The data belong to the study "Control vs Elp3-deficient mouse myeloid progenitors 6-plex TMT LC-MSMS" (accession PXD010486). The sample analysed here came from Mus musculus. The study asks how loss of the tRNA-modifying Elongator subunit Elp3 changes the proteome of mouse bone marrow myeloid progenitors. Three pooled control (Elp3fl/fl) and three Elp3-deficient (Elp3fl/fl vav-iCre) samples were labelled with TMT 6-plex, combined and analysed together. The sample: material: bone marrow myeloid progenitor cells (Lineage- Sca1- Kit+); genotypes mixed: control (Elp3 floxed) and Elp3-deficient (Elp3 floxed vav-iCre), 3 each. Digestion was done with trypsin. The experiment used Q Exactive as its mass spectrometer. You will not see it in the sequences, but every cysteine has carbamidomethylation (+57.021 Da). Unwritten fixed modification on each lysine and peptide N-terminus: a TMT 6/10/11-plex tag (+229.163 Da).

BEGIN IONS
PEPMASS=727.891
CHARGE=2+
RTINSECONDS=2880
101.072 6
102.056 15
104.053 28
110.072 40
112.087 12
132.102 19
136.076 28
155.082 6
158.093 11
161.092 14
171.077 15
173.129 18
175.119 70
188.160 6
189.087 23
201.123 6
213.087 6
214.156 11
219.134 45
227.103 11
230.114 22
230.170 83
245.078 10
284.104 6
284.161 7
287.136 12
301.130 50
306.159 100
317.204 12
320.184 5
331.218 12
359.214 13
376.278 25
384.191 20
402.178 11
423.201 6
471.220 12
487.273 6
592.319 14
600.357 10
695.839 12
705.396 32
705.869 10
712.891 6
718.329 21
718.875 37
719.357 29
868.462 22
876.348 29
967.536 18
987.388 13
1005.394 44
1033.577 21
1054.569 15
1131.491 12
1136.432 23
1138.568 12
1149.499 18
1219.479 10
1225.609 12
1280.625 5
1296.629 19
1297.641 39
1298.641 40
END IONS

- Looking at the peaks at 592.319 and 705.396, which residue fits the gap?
  Here the gap is 113.077, a match for leucine or isoleucine (L/I) with its residue mass of 113.084.

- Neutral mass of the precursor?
  Mass (neutral) 1453.767 Da, computed as (m/z − 1.00728) × 2.

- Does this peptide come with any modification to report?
  Modifications to report: none.

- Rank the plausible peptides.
  SSSTIYVSPER (prob. 0.99)

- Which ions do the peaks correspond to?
  102.056 -> immonium E, 112.087 -> immonium R-NH3, 136.076 -> immonium Y, 158.093 -> y1-NH3, 175.119 -> y1, 230.170 -> cleaved tag, 284.161 -> internal VSP, 287.136 -> y2-NH3, 317.204 -> b1, 384.191 -> y3-NH3, 471.220 -> y4-NH3, 592.319 -> b4, 705.396 -> b5, 718.875 -> p-H2O 2+, 868.462 -> b6, 967.536 -> b7, 1054.569 -> b8, 1138.568 -> y10